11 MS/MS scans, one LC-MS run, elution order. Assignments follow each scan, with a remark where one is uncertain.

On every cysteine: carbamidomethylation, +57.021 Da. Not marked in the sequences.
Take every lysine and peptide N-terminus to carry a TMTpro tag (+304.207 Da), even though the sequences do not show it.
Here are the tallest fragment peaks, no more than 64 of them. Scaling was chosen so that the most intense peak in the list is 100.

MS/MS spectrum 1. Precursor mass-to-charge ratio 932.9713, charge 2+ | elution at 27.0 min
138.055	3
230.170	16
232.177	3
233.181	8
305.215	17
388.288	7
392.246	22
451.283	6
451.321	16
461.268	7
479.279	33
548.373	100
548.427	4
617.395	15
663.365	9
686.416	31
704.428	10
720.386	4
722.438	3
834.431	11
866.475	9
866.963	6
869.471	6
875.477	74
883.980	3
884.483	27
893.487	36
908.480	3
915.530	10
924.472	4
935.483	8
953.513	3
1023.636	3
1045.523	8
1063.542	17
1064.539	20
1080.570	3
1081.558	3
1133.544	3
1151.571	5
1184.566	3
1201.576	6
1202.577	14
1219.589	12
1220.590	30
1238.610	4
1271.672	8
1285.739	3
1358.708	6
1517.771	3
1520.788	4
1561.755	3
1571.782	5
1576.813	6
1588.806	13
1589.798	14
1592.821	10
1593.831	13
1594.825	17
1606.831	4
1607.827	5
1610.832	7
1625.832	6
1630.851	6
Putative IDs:
* SSPSGNTQSS(ph)PK | 99%
Modified residues: phosphorylation on S10
Share of listed intensity explained: 43%
Bonds covered: 9 of 11
Labelled peaks: 305.215 intact tag | 392.246 b1+ | 451.283 a2+ | 451.321 y1+ | 461.268 b2-H2O+ | 479.279 b2+ | 548.373 y2+ | 617.395 y3-H3PO4+ | 663.365 b4+ | 704.428 y4-H3PO4+ | 720.386 b5+ | 834.431 b6+ | 883.980 prec-H3PO4++ | 935.483 b7+ | 1045.523 b8-H2O+ | 1063.542 b8+ | 1064.539 b8+ M+1 | 1133.544 b9-NH3+ | 1184.566 y8-H2O+ | 1202.577 y8+ | 1219.589 b10-H3PO4+

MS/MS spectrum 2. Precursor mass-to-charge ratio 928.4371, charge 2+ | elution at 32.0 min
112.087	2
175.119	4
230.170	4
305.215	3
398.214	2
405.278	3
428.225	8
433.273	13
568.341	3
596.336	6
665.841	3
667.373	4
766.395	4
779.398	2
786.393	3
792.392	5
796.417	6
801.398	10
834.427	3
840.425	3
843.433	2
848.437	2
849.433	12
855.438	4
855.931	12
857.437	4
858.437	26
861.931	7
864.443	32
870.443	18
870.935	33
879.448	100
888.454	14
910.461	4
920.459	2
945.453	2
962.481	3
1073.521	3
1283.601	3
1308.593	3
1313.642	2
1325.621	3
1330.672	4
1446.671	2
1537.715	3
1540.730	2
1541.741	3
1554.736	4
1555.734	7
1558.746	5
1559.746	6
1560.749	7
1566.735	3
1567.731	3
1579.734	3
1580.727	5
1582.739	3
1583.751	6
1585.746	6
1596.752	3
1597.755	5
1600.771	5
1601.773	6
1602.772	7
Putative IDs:
* QYAENYTRPSS(ph)R | 55%
* QYAENYTRPS(ph)SR | 45%
Labelled peaks under the best match: 112.087 imm R-NH3 | 175.119 y1+ | 305.215 intact tag | 405.278 a1+ | 428.225 y4-H3PO4+ | 433.273 b1+ | 568.341 a2+ | 596.336 b2+ | 665.841 b8++ | 667.373 b3+ | 792.392 b11-H3PO4++ | 796.417 b4+ | 848.437 y7-H3PO4+ | 879.448 prec-H3PO4++ | 910.461 b5+ | 962.481 y8-H3PO4+ | 1073.521 b6+ | 1313.642 b8-NH3+ | 1325.621 y11-H3PO4+ | 1330.672 b8+

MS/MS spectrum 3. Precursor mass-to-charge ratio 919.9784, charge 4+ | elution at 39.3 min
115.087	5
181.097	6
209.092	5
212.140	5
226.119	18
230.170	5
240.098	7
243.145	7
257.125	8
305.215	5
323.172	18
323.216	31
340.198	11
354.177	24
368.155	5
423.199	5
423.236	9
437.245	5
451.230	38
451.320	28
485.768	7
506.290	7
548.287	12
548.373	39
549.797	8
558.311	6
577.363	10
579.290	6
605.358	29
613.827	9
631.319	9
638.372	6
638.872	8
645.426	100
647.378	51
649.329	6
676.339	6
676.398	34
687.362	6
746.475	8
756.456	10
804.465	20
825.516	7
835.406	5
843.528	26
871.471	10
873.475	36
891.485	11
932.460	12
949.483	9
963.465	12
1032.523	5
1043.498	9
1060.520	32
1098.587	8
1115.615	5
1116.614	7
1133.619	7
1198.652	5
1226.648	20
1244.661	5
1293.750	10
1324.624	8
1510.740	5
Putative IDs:
* GSGVAQS(ph)PQQPPPQQQQQQPPQQPTPPK | 90%
Modified residues: phosphorylation on S7
Share of listed intensity explained: 68%
Bonds covered: 10 of 27
Labelled peaks: 226.119 internal PQ | 257.125 internal QQ | 305.215 intact tag | 323.172 internal QPP | 323.216 y3++ | 354.177 internal PQQ | 451.230 internal PQQP | 451.320 y1+ | 506.290 b3+ | 548.287 internal PQQPP | 548.373 y2+ | 577.363 a4+ | 579.290 internal PPQQQ | 605.358 b4+ | 638.372 y9-H2O++ | 638.872 y9-H2O++ M+1 | 645.426 y3+ | 647.378 y9++ | 649.329 internal PPQQPT | 676.339 internal PPPQQQ | 676.398 b5+ | 746.475 y4+ | 825.516 y5-H2O+ | 843.528 y5+ | 873.475 b7-H3PO4+ | 1098.587 b9-H3PO4+ | 1226.648 b10-H3PO4+ | 1293.750 y9+ | 1324.624 b10+

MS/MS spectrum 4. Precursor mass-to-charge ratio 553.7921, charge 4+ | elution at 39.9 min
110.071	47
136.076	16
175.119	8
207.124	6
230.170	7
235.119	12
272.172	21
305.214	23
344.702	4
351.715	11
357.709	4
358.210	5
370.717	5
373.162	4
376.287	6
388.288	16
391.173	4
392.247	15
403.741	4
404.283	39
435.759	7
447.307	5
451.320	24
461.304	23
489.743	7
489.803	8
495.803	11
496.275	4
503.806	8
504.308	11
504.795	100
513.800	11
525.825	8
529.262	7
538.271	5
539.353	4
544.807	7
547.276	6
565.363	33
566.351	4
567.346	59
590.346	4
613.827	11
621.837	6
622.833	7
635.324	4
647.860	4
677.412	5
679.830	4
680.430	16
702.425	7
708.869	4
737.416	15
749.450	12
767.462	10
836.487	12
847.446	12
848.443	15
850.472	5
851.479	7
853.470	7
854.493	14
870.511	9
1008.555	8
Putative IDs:
* VYISSPHSS(ph)PAHNK | 65%
* VYISSPHS(ph)SPAHNK | 30%
Labelled peaks under the best match: 110.071 imm H | 136.076 imm Y | 207.124 internal PH-CO | 235.119 internal PH | 305.214 intact tag | 351.715 y3++ | 376.287 a1+ | 404.283 b1+ | 435.759 y5++ | 451.320 y1+ | 539.353 a2+ | 544.807 b7++ | 565.363 y2+ | 567.346 b2+ | 622.833 b9-H3PO4++ | 679.830 y9++ | 680.430 b3+ | 702.425 y3+ | 749.450 b4-H2O+ | 767.462 b4+ | 836.487 b5-H2O+ | 854.493 b5+ | 870.511 y5+

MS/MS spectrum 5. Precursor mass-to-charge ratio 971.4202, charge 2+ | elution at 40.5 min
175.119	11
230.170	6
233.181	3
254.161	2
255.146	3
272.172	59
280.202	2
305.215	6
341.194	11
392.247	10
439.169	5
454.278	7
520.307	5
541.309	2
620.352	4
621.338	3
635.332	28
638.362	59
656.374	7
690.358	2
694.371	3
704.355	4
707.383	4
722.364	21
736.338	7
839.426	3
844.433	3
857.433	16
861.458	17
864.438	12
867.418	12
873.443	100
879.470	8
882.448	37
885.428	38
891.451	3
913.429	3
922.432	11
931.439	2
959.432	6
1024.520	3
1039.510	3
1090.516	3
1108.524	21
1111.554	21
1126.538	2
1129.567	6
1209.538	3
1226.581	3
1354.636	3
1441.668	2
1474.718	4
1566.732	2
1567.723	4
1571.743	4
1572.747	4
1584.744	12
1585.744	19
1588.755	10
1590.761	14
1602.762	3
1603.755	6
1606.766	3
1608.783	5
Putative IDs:
* SQDSYPGS(ph)PSLS(ph)PR | 99%
Modified residues: phosphorylation on S8 and phosphorylation on S12
Share of listed intensity explained: 50%
Bonds covered: 10 of 13
Labelled peaks: 175.119 y1+ | 254.161 y2-H2O+ | 255.146 y2-NH3+ | 272.172 y2+ | 305.215 intact tag | 341.194 y3-H3PO4+ | 392.247 b1+ | 439.169 y3+ | 454.278 y4-H3PO4+ | 520.307 b2+ | 541.309 y5-H3PO4+ | 635.332 b3+ | 638.362 y6-H3PO4+ | 694.371 a4+ | 704.355 b4-H2O+ | 722.364 b4+ | 736.338 y6+ | 857.433 a5+ | 867.418 b5-H2O+ | 885.428 b5+ | 922.432 prec-H3PO4++ | 959.432 y9-H3PO4+ | 1039.510 b7+ | 1108.524 b8-H3PO4+ | 1209.538 y11-H3PO4+

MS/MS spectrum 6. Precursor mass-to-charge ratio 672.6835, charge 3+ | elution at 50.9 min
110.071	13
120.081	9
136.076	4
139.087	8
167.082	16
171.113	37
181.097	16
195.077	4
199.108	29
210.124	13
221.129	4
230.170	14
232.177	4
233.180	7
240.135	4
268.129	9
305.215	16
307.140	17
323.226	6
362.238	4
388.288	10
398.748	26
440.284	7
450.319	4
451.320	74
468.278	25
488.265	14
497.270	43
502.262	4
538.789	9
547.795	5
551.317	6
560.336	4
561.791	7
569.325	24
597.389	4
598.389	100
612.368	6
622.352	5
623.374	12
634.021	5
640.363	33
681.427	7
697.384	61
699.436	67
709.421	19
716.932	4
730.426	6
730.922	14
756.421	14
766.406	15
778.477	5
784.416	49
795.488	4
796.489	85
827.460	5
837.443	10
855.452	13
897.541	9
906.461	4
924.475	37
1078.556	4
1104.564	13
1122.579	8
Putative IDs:
* YTAGSAS(ph)PTPTFK | 98%
Modified residues: phosphorylation on S7
Share of listed intensity explained: 72%
Bonds covered: 11 of 12
Labelled peaks: 120.081 imm F | 136.076 imm Y | 171.113 internal PT-CO | 181.097 internal PT-H2O | 199.108 internal PT | 305.215 intact tag | 398.748 y4++ | 440.284 a1+ | 451.320 y1+ | 468.278 b1+ | 551.317 b2-H2O+ | 569.325 b2+ | 598.389 y2+ | 612.368 a3+ | 622.352 b3-H2O+ | 640.363 b3+ | 681.427 y3-H2O+ | 697.384 b4+ | 699.436 y3+ | 756.421 a5+ | 766.406 b5-H2O+ | 778.477 y4-H2O+ | 784.416 b5+ | 796.489 y4+ | 827.460 a6+ | 837.443 b6-H2O+ | 855.452 b6+ | 897.541 y5+ | 924.475 b7-H3PO4+ | 1122.579 b9-H3PO4+

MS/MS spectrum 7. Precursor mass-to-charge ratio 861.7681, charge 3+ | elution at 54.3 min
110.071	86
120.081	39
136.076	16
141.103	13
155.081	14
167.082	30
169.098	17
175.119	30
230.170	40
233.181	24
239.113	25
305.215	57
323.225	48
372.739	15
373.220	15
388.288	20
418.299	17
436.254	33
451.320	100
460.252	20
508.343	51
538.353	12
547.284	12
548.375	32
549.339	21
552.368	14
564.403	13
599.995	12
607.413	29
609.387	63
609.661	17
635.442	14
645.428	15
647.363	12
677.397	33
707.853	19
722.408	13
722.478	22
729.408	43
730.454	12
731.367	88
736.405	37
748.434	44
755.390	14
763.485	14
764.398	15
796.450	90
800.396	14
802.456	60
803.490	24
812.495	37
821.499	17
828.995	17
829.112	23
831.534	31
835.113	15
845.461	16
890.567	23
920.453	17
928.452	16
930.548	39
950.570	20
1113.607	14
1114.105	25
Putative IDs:
* MLQAIS(ph)PKQS(ph)PSSSPTR | 98%
Modified residues: phosphorylation on S6 and phosphorylation on S10
Share of listed intensity explained: 27%
Bonds covered: 9 of 16
Labelled peaks: 175.119 y1+ | 305.215 intact tag | 373.220 y3+ | 436.254 b1+ | 460.252 y4+ | 547.284 y5+ | 549.339 b2+ | 677.397 b3+ | 729.408 y11-H3PO4++ | 730.454 b8-H3PO4++ | 731.367 y7+ | 748.434 b4+ | 800.396 y8-H3PO4+ | 829.112 prec-H3PO4+++ | 928.452 y9-H3PO4+ | 930.548 b6-H3PO4+

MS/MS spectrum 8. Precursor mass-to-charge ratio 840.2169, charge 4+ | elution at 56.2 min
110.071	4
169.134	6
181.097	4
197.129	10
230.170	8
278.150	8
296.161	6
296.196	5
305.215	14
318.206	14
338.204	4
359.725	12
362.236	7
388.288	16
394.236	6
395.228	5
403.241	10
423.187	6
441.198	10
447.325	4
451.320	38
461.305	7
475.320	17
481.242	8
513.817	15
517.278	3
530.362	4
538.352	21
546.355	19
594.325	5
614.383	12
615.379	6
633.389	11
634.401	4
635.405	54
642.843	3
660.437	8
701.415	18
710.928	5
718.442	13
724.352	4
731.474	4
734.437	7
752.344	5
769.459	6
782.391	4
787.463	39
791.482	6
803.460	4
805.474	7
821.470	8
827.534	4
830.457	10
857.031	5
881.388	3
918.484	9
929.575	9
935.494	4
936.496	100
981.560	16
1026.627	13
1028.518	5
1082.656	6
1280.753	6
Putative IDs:
* GIASTSDPPTANIKPTPVVST(ph)PSK | 98%
Modified residues: phosphorylation on T21
Share of listed intensity explained: 66%
Bonds covered: 11 of 23
Labelled peaks: 169.134 internal PV-CO | 197.129 internal PV | 278.150 internal PPT-H2O | 296.161 internal PPT | 296.196 internal PVV | 305.215 intact tag | 318.206 y3++ | 359.725 y4-H3PO4++ | 362.236 b1+ | 395.228 internal PTPV | 403.241 y5-H3PO4++ | 447.325 a2+ | 451.320 y1+ | 475.320 b2+ | 481.242 internal PPTAN | 530.362 internal KP | 538.352 y2+ | 546.355 b3+ | 594.325 internal PPTANI | 615.379 b4-H2O+ | 633.389 b4+ | 635.405 y3+ | 660.437 internal NIK | 718.442 y4-H3PO4+ | 731.474 internal ANIK | 734.437 b5+ | 803.460 b6-H2O+ | 805.474 y5-H3PO4+ | 821.470 b6+ | 918.484 b7-H2O+ | 929.575 internal PTANIK | 936.496 b7+ | 981.560 b14++

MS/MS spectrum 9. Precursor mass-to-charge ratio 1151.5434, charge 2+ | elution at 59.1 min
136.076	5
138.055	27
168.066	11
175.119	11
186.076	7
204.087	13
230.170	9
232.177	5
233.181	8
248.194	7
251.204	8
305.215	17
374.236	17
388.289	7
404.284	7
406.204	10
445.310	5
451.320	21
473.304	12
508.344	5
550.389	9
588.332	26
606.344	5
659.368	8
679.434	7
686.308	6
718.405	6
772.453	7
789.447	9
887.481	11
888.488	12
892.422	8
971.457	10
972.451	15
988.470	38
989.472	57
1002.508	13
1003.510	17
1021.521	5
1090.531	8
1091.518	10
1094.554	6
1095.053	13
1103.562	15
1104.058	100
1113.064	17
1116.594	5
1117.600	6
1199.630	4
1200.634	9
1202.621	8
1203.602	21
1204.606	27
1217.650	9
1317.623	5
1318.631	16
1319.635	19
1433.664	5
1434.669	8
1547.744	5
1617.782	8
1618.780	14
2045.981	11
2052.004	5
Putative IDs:
* S(ph)VDALDDLTPPSTAESGSR | 99%
Modified residues: phosphorylation on S1
Share of listed intensity explained: 21%
Bonds covered: 5 of 18
Labelled peaks: 175.119 y1+ | 305.215 intact tag | 406.204 y4+ | 473.304 b2-H3PO4+ | 588.332 b3-H3PO4+ | 659.368 b4-H3PO4+ | 686.308 b3+ | 772.453 b5-H3PO4+ | 887.481 b6-H3PO4+ | 888.488 b6-H3PO4+ M+1 | 988.470 y10+ | 1002.508 b7-H3PO4+ | 1317.623 y13+

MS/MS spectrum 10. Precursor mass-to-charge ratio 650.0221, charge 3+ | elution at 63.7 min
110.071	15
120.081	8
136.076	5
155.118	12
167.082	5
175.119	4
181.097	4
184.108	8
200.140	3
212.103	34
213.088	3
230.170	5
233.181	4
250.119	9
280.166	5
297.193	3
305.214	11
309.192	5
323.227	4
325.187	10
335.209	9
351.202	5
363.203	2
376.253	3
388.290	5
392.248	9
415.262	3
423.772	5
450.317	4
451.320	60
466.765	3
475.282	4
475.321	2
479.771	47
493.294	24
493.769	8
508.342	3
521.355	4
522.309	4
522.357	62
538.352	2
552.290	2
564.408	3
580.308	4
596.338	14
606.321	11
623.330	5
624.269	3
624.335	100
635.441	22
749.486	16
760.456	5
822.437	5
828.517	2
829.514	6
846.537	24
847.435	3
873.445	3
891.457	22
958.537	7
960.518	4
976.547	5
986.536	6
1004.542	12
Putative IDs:
* STMPTS(ph)LPNLAK | 95%
Modified residues: phosphorylation on S6
Share of listed intensity explained: 65%
Bonds covered: 9 of 11
Labelled peaks: 184.108 internal PN-CO | 212.103 internal PN | 305.214 intact tag | 325.187 internal LPN | 392.248 b1+ | 415.262 y5-NH3++ | 423.772 y5++ | 451.320 y1+ | 475.282 b2-H2O+ | 493.294 b2+ | 522.357 y2+ | 596.338 a3+ | 606.321 b3-H2O+ | 624.335 b3+ | 635.441 y3+ | 749.486 y4+ | 822.437 b5+ | 829.514 y5-NH3+ | 846.537 y5+ | 891.457 b6-H3PO4+ | 1004.542 b7-H3PO4+

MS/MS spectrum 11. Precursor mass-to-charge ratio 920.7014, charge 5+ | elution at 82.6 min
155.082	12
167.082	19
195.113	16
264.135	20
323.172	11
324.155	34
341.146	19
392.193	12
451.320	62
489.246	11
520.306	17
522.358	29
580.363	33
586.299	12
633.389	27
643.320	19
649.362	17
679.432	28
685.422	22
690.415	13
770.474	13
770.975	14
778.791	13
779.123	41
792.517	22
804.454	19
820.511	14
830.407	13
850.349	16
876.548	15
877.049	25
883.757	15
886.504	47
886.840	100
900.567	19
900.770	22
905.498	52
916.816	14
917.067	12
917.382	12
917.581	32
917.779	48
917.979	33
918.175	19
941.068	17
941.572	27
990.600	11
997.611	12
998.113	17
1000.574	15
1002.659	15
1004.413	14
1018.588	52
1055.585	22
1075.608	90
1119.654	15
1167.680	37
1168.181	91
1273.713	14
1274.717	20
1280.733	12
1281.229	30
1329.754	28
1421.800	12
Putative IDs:
* GGTLGGGTLGPPS(ph)PPGAPSPPEPGGEIELVFRPHPLLVEK | 50%
* GGTLGGGTLGPPSPPGAPS(ph)PPEPGGEIELVFRPHPLLVEK | 40%
Labelled peaks under the best match: 323.172 internal PPGA | 324.155 internal PPE | 341.146 internal EPGG | 451.320 y1+ | 520.306 b3+ | 580.363 y2+ | 633.389 b4+ | 679.432 y3+ | 690.415 b5+ | 770.474 y10++ | 770.975 y10++ M+1 | 778.791 y18+++ | 792.517 y4+ | 804.454 b7+ | 876.548 y12++ | 877.049 y12++ M+1 | 886.504 y21+++ | 886.840 y21+++ M+1 | 905.498 b8+ | 941.068 y13++ | 941.572 y13++ M+1 | 997.611 y14++ | 998.113 y14++ M+1 | 1000.574 b9-H2O+ | 1002.659 y6+ | 1018.588 b9+ | 1075.608 b10+ | 1167.680 y18++ | 1168.181 y18++ M+1 | 1280.733 y20++ | 1281.229 y20++ M+1

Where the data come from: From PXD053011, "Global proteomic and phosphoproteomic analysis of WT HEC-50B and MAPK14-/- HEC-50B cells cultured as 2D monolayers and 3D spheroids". This one is from Homo sapiens. The sample: strain: HEC-50B; material: cells; time: 12 days culture; extract: phosphopeptides (Fe-NTA enrichment); mixed conditions: wild type and MAPK14 knockout, 2D monolayer and 3D spheroid; fraction: 3. Enzyme used for proteolysis: trypsin. Instrument = Orbitrap Exploris 480; fragmentation = HCD.